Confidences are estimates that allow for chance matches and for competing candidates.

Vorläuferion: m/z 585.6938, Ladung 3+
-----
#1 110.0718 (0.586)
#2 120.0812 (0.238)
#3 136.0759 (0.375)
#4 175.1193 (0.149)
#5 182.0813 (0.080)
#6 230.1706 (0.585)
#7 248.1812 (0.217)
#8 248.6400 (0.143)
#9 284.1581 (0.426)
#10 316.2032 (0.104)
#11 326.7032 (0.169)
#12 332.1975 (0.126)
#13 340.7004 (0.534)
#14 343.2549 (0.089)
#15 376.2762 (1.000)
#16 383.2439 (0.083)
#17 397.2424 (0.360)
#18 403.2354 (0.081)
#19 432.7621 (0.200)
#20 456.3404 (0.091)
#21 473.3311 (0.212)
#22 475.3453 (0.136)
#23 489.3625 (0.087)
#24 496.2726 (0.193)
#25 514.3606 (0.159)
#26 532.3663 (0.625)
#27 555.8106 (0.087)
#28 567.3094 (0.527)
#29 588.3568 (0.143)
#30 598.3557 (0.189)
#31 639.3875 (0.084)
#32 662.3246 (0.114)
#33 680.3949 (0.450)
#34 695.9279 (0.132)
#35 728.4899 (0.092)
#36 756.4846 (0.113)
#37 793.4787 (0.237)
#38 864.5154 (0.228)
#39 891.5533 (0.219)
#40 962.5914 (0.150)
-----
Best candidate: (tmt)-EHALLAYT(-h2o)LGVK(tmt) (90%)
Modifications: a TMT 6/10/11-plex tag on the N-terminus, dehydration on T8 and a TMT 6/10/11-plex tag on K12 | Chemical formula: C77[13C]8H137N17[15N]2O20 | Matched intensity: 73% | Bond coverage: 10 of 11
Fragment ions:
110.0718 → imm H
136.0759 → imm Y
230.1706 → tag ion
248.6400 → b2^2
284.1581 → b3^2
340.7004 → b4^2
376.2762 → y1
397.2424 → b5^2
432.7621 → b6^2
475.3453 → y2
496.2726 → b2
532.3663 → y3
555.8106 → b8^2
567.3094 → b3
680.3949 → b4
728.4899 → y5
793.4787 → b5
864.5154 → b6
891.5533 → y6
962.5914 → y7

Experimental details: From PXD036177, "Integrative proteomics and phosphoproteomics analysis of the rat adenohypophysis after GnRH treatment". The material is from Rattus norvegicus. Recorded for this sample: material: adenohypophysis; multiplexed conditions: negative control and GnRH (gonadorelin) treated. Proteins were cut into peptides with trypsin. The measurements used Q Exactive HF as the mass spectrometer and HCD for fragmentation.